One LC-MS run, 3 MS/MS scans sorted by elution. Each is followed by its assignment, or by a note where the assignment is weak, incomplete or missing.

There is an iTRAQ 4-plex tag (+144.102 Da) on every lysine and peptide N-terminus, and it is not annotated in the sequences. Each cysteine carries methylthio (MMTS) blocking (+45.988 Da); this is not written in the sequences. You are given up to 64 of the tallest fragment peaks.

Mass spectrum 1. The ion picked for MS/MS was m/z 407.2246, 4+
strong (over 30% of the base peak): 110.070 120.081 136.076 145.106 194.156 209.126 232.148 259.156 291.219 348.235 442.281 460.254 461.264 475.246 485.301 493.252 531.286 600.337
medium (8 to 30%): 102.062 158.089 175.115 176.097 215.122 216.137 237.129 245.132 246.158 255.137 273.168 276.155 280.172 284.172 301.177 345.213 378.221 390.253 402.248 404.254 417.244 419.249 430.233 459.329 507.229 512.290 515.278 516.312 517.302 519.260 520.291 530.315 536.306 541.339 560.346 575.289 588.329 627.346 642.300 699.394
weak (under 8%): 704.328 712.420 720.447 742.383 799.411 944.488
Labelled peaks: y(1) +K 291.22, y(2) +G 348.24, y(3) +H 485.30, y(4) +D 600.34, y(5) +V 699.39, y(9)^4+ 284.17, b(1) +N 259.16, b(3) +FS 493.25, b(3)-H2O 475.25, b(4)-H2O 588.33, a(2) 378.22, imm(H) 110.07, imm(F) 120.08
Peptide candidates:
* NFSIIAHVDHGK 98%
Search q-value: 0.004

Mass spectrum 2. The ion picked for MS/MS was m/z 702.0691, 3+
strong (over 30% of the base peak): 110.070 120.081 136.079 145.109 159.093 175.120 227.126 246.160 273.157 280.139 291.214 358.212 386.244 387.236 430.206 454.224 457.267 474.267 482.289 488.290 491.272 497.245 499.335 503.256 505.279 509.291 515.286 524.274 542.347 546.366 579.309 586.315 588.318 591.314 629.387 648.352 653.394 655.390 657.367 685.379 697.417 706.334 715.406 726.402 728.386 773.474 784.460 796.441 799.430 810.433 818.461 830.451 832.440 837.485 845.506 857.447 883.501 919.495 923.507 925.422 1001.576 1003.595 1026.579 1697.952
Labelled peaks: y(1) +K 291.21, y(3) +SM 509.29, y(13)^2+ 810.43, b(4) 542.35, b(6) +LE 784.46, b(8) +IE 1026.58, y(3)-H2O 491.27, y(7)-H2O^2+ 474.27, intact tag 145.11
Peptide candidates:
* VLQGLEIELQSQLSMK 35%

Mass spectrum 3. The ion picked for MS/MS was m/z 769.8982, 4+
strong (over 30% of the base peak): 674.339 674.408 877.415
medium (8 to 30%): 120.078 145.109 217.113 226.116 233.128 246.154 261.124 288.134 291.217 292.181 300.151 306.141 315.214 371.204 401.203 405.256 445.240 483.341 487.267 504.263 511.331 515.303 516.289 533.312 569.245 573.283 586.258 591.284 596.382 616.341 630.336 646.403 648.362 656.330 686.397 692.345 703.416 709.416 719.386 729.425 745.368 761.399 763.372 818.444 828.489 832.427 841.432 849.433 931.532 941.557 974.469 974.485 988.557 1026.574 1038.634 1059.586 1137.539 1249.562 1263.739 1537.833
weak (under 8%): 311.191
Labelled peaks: y(1) +K 291.22, y(2) +N 405.26, y(3) +Q 533.31, y(4) +I 646.40, y(5) +G 703.42, y(6) +D 818.44, y(7) +L 931.53, y(8) +G 988.56, y(9) +A 1059.59, y(13)^2+ 761.40, b(1) +F 292.18, b(3) +PD 504.26, b(4) +S 591.28, b(5) +T 692.35, b(6) +A 763.37, b(7) +N 877.42, b(8) +P 974.47, b(9) +Y 1137.54, y(3)-H2O 515.30, y(3)-NH3 516.29, y(5)-NH3 686.40, b(4)-H2O 573.28, b(5)-H2O 674.34, b(6)-H2O 745.37, PY-CO internal 233.13, PY internal 261.12, imm(F) 120.08, intact tag 145.11
Peptide candidates:
* FPDSTANPYLAFSAM[Oxidation]LMAGLDGIQNK 65%
* FPDSTANPYLAFSAMLM[Oxidation]AGLDGIQNK 30%
Too few site-determining ions to place the modification firmly.

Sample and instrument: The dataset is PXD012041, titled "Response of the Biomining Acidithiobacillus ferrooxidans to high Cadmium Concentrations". Origin (species): Acidithiobacillus ferrooxidans ATCC 53993. The study asks how the biomining acidophile Acidithiobacillus ferrooxidans ATCC 53993 copes with high cadmium concentrations. Cells grown without cadmium, cells adapted to 100 mM CdSO4 and cells given a 60 min shock in 75 mM CdSO4 were compared by iTRAQ 4-plex quantitative proteomics. The three labelled samples were pooled into one mix, which was injected three times as technical replicates. Digestion enzyme: trypsin. Mass spectrometer: TripleTOF 5600.